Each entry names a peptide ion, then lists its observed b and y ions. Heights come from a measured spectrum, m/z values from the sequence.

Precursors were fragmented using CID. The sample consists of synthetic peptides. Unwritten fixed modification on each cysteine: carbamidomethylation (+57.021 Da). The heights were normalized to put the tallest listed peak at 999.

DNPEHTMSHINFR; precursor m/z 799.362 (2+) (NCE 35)
322.187  30 y(2),
436.230  90 y(3),
456.173  20 b(4),
503.250  10 y(8)²⁺,
549.314  100 y(4),
571.780  250 y(9)²⁺,
593.231  90 b(5),
636.301  50 y(10)²⁺,
638.772  10 b(11)²⁺,
684.828  999 y(11)²⁺,
686.373  170 y(5),
694.279  100 b(6),
712.307  20 b(12)²⁺,
741.849  909 y(12)²⁺,
773.405  280 y(6),
825.320  50 b(7),
904.446  280 y(7),
912.352  50 b(8),
1005.493  450 y(8),
1049.411  60 b(9),
1142.552  260 y(9),
1162.495  80 b(10),
1271.595  50 y(10),
1276.537  20 b(11),
1368.648  20 y(11),
1423.606  40 b(12)

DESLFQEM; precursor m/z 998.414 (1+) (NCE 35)
332.109  20 b(3),
407.159  130 y(3),
445.193  60 b(4),
554.228  220 y(4),
592.261  170 b(5),
667.312  130 y(5),
720.320  370 b(6),
754.344  180 y(6),
849.362  999 b(7),
883.387  30 y(7)

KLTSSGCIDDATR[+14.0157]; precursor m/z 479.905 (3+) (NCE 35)
189.135  40 y(1),
238.627  20 y(4)²⁺,
242.186  50 b(2),
287.663  40 b(6)²⁺,
290.182  170 y(2),
296.140  200 y(5)²⁺,
343.234  140 b(3),
352.682  230 y(6)²⁺,
361.219  350 y(3),
367.679  230 b(7)²⁺,
424.221  519 b(8)²⁺,
430.266  40 b(4),
432.698  50 y(7)²⁺,
461.208  80 y(8)²⁺,
476.246  60 y(4),
504.724  60 y(9)²⁺,
517.298  50 b(5),
539.248  270 b(10)²⁺,
548.240  80 y(10)²⁺,
574.320  140 b(6),
591.273  999 y(5),
598.764  50 y(11)²⁺,
625.290  30 b(12)²⁺,
704.357  160 y(6),
734.350  410 b(7),
847.434  130 b(8),
962.461  10 b(9)

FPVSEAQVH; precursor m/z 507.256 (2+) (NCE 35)
156.077  100 y(1),
245.128  350 b(2),
255.145  50 y(2),
344.197  190 b(3),
383.204  40 y(3),
385.196  80 y(7)²⁺,
431.229  50 b(4),
433.722  999 y(8)²⁺,
454.241  160 y(4),
560.271  50 b(5),
583.283  170 y(5),
631.309  20 b(6),
670.315  749 y(6),
759.367  40 b(7),
769.384  589 y(7),
858.436  140 b(8),
866.437  80 y(8)

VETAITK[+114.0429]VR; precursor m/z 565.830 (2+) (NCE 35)
175.119  80 y(1),
229.118  240 b(2),
274.187  180 y(2),
330.166  110 b(3),
365.732  50 y(5)²⁺,
401.203  130 b(4),
451.775  609 y(7)²⁺,
478.774  20 b(8)²⁺,
514.287  330 b(5),
516.325  450 y(3),
615.335  70 b(6),
617.373  999 y(4),
730.457  470 y(5),
801.494  230 y(6),
857.473  160 b(7),
902.542  559 y(7),
956.541  160 b(8),
1031.584  20 y(8)

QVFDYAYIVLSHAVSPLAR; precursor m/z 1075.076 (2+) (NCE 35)
359.240  20 y(3),
375.203  20 b(3),
456.293  220 y(4),
469.264  30 y(9)²⁺,
490.230  40 b(4),
525.806  60 y(10)²⁺,
543.325  410 y(5),
575.341  30 y(11)²⁺,
631.883  40 y(12)²⁺,
642.393  300 y(6),
653.293  60 b(5),
713.430  390 y(7),
718.864  30 b(12)²⁺,
724.330  80 b(6),
748.933  50 y(14)²⁺,
754.383  60 b(13)²⁺,
830.464  320 y(15)²⁺,
847.433  110 b(15)²⁺,
850.489  649 y(8),
887.393  160 b(7),
895.959  30 b(16)²⁺,
937.521  999 y(9),
952.501  90 b(17)²⁺,
961.512  250 y(17)²⁺,
988.020  90 b(18)²⁺,
1000.477  350 b(8),
1011.046  559 y(18)²⁺,
1050.605  849 y(10),
1099.546  110 b(9),
1149.674  709 y(11),
1212.630  140 b(10),
1262.758  539 y(12),
1299.662  50 b(11),
1425.821  410 y(13),
1436.721  40 b(12),
1496.858  180 y(14),
1507.758  180 b(13),
1606.826  160 b(14),
1659.922  130 y(15),
1693.858  80 b(15),
1774.949  30 y(16),
1790.911  10 b(16),
1903.995  30 b(17),
1922.017  50 y(17),
1975.032  60 b(18)

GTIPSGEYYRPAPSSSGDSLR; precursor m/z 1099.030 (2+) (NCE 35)
375.235  330 y(3),
513.267  10 b(6),
547.283  20 y(5),
615.315  20 y(12)²⁺,
634.315  30 y(6),
695.344  10 b(13)²⁺,
696.847  40 y(13)²⁺,
721.348  50 y(7),
778.379  280 y(14)²⁺,
805.373  20 b(8),
808.380  30 y(8),
842.900  30 y(15)²⁺,
854.402  20 b(17)²⁺,
871.411  50 y(16)²⁺,
905.432  180 y(9),
911.916  10 b(18)²⁺,
955.432  60 b(19)²⁺,
963.453  230 y(18)²⁺,
968.436  10 b(9),
976.469  40 y(10),
1011.974  30 b(20)²⁺,
1019.995  90 y(19)²⁺,
1070.519  40 y(20)²⁺,
1073.522  719 y(11),
1124.537  280 b(10),
1229.623  20 y(12),
1292.627  80 b(12),
1389.680  10 b(13),
1476.712  20 b(14),
1563.744  10 b(15),
1650.776  20 b(16),
1707.797  30 b(17),
1822.824  999 b(18),
1909.856  60 b(19)